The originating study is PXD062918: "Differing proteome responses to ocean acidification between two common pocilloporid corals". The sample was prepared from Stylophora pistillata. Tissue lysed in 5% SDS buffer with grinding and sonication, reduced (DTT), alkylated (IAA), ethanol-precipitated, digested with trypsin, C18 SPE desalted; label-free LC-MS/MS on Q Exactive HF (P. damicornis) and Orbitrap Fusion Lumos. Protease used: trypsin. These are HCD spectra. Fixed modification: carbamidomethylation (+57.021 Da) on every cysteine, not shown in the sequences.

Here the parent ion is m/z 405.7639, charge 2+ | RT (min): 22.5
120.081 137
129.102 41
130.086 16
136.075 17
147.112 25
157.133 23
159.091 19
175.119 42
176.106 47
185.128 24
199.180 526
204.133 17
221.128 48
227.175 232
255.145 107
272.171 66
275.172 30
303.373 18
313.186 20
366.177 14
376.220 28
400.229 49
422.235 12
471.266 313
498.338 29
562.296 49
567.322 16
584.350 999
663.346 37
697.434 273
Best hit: ILLAQPR, tentative; IILAQPR, tentative
I/L variants: identical fragment masses.
Precursor neutral mass: 809.513 Da
Explained peaks for the leading candidate: 175.119 is y1, 272.171 is y2, 400.229 is y3, 471.266 is y4, 584.350 is y5, 697.434 is y6, 227.175 is b2, 255.145 is y2-NH3, 567.322 is y5-NH3, 199.180 is a2, 157.133 is internal LA-CO, 185.128 is internal LA, 313.186 is internal LAQ